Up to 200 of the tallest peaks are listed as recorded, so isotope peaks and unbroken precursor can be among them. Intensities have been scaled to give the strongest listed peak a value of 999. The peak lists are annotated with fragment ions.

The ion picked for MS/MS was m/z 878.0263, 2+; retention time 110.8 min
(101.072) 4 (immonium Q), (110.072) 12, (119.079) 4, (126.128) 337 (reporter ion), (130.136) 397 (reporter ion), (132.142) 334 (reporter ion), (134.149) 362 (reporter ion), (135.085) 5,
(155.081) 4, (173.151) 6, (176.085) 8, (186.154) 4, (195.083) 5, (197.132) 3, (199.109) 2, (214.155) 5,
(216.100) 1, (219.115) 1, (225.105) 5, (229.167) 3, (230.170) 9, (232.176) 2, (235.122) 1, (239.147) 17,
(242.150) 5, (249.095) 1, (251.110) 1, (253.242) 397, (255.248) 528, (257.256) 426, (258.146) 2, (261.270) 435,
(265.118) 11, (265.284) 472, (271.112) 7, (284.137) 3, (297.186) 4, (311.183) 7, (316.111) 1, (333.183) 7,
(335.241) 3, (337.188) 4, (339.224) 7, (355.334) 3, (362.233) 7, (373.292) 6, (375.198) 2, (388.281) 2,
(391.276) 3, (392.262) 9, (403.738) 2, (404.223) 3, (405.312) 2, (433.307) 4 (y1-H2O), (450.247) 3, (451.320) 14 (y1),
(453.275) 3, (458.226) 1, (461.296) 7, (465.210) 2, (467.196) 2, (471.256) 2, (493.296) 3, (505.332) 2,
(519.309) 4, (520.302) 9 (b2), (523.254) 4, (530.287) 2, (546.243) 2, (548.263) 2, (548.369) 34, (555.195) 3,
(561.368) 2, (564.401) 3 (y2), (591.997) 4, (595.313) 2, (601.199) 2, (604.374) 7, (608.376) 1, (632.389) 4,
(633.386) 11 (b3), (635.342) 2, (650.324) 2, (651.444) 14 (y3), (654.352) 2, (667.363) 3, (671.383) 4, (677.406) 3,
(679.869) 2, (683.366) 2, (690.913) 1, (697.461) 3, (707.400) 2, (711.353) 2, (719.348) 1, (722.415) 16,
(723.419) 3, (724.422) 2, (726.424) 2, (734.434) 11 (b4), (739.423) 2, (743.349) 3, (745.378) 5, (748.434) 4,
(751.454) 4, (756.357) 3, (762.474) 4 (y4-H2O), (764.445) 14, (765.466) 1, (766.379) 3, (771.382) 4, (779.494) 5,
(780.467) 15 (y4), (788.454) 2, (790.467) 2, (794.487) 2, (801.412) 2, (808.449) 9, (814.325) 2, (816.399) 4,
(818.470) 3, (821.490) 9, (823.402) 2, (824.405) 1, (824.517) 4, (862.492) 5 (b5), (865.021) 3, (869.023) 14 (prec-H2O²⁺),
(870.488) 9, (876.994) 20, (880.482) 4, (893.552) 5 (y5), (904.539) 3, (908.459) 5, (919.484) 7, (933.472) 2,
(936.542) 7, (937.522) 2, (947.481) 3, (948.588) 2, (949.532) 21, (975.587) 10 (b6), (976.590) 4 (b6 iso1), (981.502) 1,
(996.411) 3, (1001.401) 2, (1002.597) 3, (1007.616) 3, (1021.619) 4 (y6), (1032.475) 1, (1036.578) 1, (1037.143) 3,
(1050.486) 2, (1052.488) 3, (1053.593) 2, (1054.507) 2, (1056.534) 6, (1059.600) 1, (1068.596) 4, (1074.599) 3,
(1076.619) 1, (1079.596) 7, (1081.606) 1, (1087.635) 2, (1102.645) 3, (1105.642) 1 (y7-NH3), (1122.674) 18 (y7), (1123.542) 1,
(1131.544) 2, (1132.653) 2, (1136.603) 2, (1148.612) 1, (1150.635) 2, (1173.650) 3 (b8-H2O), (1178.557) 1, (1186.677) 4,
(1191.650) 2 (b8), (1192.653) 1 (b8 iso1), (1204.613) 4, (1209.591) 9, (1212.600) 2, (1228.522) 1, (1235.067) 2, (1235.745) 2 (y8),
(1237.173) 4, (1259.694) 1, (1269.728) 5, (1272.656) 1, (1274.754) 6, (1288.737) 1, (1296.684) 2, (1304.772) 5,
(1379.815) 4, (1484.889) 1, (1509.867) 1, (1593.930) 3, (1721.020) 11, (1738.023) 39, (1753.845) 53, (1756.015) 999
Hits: {"[TMTpro]-SQITQLESLK[TMTpro]": "90%"}
PTMs: a TMTpro tag on the N-terminus and a TMTpro tag on K10
Elemental formula: C65[13C]14H137N15[15N]4O24
Error: -3.1 ppm
Measured neutral mass: 1754.038 Da

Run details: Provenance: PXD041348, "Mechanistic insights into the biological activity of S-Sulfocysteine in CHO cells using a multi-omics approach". Sample species: Cricetulus griseus. Experimental condition: run type: fraction series; strain: CHO-K1 GS; material: cells; extract: tryptic peptides, high pH reversed-phase fraction; fraction: fraction 3. The peptides result from digestion with trypsin. MS instrument: timsTOF Pro.